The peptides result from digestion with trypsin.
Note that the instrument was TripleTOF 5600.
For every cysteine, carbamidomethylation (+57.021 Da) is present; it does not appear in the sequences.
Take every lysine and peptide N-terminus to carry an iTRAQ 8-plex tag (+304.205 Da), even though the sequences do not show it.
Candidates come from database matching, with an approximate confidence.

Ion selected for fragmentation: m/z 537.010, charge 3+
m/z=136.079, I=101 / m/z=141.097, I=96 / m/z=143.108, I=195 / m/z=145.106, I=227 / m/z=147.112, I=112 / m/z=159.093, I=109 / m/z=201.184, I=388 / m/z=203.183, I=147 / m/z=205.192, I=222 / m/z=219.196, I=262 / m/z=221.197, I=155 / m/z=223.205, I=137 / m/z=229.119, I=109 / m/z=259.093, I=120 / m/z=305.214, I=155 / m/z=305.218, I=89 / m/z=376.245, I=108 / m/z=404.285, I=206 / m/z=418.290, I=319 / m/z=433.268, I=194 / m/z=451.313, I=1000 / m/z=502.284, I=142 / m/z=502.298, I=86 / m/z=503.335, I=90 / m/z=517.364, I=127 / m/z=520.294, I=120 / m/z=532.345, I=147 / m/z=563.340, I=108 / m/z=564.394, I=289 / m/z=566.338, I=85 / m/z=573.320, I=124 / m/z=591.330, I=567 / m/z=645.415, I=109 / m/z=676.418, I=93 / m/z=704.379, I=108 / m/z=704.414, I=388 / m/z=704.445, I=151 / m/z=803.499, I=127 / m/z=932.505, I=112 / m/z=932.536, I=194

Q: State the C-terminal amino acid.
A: Lysine (K)

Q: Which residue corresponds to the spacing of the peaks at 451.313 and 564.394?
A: The match is leucine or isoleucine (L/I): gap 113.081, residue mass 113.084.

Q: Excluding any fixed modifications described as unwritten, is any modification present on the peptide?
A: None.

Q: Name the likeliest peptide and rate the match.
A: {"QSALVELLK": 0.90}

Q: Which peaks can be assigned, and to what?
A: 451.313 is y1 +K; 564.394 is y2 +L; 433.268 is b1 +Q; 520.294 is b2 +S; 591.330 is b3 +A; 704.414 is b4 +L; 803.499 is b5 +V; 932.536 is b6 +E; 502.298 is b2-H2O; 573.320 is b3-H2O; 563.340 is a3; 676.418 is a4

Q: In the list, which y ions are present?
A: y1 and y2.

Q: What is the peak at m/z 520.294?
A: You are looking at b2 at m/z 520.294, which corresponds to the first 2 residues (QS), charge 1+.

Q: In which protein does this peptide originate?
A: Albumin (ALB, P49064), residues 550 to 558.

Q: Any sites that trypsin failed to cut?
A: Zero missed sites.